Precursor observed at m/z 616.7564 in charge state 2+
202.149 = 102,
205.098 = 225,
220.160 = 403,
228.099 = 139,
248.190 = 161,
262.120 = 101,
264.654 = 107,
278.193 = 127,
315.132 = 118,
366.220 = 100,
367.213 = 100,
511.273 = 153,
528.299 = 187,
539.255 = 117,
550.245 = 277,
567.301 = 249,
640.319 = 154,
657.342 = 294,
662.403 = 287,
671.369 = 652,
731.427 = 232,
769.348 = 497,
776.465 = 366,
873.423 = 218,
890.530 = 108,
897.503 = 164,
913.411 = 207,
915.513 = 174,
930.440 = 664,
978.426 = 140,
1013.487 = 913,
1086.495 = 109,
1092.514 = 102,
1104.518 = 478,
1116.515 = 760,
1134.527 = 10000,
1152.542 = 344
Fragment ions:
205.098 → b2
262.120 → b3
264.654 → y5-H3PO4++
528.299 → y5-H3PO4
539.255 → y10-H3PO4++
657.342 → y6-H3PO4
873.423 → y8-H3PO4
930.440 → y9-H3PO4
Peptide candidates:
- GFGSEEGS[Phospho]RAR (prob. 85%)
Formula: C46H74N17O21P
Matched intensity: 10%
Backbone bonds with an ion: 2 of 10
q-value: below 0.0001
From protein: RNA-binding protein 8A (RBM8A, Q9Y5S9)
Position in protein: 39-49
Organism: Homo sapiens
Observed mass: 1231.498 Da

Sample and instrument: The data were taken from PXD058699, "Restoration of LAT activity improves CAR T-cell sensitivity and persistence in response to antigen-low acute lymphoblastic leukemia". organism=Homo sapiens. The protease here was trypsin. MS used: Q Exactive HF-X. Where isotope peaks gave a fragment's charge, it was converted to its singly charged m/z.